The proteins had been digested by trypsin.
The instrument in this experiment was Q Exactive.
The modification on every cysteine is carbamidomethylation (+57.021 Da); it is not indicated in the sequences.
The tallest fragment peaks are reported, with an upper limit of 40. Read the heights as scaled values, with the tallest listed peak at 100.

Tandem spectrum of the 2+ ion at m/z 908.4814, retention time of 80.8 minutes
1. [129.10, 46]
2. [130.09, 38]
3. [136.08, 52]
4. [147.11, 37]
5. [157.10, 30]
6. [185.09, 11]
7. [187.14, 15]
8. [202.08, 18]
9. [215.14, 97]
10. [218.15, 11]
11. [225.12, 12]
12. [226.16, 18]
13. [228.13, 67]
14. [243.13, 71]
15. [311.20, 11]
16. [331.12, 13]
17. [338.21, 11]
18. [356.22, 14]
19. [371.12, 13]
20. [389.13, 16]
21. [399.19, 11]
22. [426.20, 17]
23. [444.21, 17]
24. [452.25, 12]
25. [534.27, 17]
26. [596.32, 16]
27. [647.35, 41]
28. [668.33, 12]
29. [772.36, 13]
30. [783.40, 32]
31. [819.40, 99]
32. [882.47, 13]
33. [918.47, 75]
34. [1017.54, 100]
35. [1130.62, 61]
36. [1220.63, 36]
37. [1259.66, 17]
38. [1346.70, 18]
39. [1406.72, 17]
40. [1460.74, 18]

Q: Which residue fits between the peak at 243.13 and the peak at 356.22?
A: The match is leucine or isoleucine (L/I): gap 113.09, residue mass 113.08.

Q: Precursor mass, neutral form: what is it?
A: From (m/z − 1.00728) × 2 we get 1814.948 Da.

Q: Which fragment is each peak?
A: 147.11: y1; 534.27: y4; 647.35: y5; 819.40: y7; 918.47: y8; 1017.54: y9; 1130.62: y10; 1259.66: y11; 1346.70: y12; 1460.74: y13; 243.13: b2; 356.22: b3; 129.10: y1-18; 130.09: y1-17; 225.12: b2-18; 338.21: b3-18; 452.25: b4-18; 668.33: b6-18; 215.14: a2; 157.10: int(VG); 202.08: int(NS); 228.13: int(LN); 331.12: int(NSE); 444.21: int(LNSE)

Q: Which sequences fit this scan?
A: EILNSEIVVGDLCQVK [0.99]

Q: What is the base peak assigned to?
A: You are looking at y9 at m/z 1017.54, which corresponds to the last 9 residues (VVGDLCQVK), charge 1+.

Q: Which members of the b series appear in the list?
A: b2 and b3.